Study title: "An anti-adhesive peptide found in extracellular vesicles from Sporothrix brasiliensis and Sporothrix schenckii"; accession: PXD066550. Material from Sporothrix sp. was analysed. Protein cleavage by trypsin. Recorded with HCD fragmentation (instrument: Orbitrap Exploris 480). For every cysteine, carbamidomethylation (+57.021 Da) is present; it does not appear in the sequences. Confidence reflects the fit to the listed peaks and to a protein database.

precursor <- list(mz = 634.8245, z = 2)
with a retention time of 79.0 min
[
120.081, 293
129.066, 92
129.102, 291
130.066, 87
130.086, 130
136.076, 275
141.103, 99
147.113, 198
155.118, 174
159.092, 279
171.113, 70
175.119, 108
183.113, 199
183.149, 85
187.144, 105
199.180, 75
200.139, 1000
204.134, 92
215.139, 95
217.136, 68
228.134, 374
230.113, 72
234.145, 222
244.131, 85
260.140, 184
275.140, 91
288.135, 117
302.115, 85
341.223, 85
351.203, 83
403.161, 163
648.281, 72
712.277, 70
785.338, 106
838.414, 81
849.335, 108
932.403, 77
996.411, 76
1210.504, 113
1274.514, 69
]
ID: LGLM[+15.9949]EMVQFGK, secure
Modifications: oxidation on M4; Formula: C56H93N13O16S2; Calculated mass: 1267.6305 Da; Share of listed intensity explained: 20%; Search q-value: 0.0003; Precursor neutral mass: 1267.634 Da; Order taken from the database: L1-G2, L3-M4, E5-Q8
Fragment matches:
  120.08 imm(F)
  129.10 y1-H2O
  130.09 y1-NH3
  147.11 y1
  171.11 b2
  204.13 y2
  351.20 y3
  838.41 y7